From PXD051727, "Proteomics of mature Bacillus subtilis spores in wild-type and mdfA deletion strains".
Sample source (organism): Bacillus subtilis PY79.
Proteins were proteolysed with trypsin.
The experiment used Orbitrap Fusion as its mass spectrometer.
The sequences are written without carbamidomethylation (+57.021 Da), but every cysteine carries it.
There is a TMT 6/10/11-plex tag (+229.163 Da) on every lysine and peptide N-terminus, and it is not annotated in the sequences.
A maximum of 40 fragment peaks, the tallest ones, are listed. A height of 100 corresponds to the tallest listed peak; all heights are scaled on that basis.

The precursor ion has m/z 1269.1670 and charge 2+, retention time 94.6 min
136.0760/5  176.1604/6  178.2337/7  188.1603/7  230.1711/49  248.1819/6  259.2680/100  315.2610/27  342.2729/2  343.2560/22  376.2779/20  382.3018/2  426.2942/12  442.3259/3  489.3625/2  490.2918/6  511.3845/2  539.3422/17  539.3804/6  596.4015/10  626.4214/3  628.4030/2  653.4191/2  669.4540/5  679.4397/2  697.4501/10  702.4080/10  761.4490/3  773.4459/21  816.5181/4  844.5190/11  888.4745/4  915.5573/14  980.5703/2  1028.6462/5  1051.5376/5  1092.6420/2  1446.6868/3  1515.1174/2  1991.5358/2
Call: IM[Oxidation]LGTFALSSGYYDAYYK
Chance of being right: 90%
Other candidates: none
Modified residues: oxidation on M2
Monoisotopic mass: 2536.2965 Da
Error: +9.0 ppm
Intensity explained: 61%
Bonds covered: 10 of 17
Protein's organism: Bacillus subtilis
Residues whose order the peaks leave open: L3-T5, F6-L8, S9-Y12
Labelled peaks:
mz,ion
230.1711,intact tag
315.2610,a1
343.2560,b1
773.4459,y4
376.2779,y1
539.3422,y2
915.5573,b7-CH4SO
426.2942,b2-CH4SO
844.5190,b6-CH4SO
596.4015,b4-CH4SO
702.4080,y3
697.4501,b5-CH4SO
539.3804,b3-CH4SO
490.2918,b2
136.0760,immonium Y
1028.6462,b8-CH4SO
1051.5376,y6
888.4745,y5
761.4490,b5
1092.6420,b8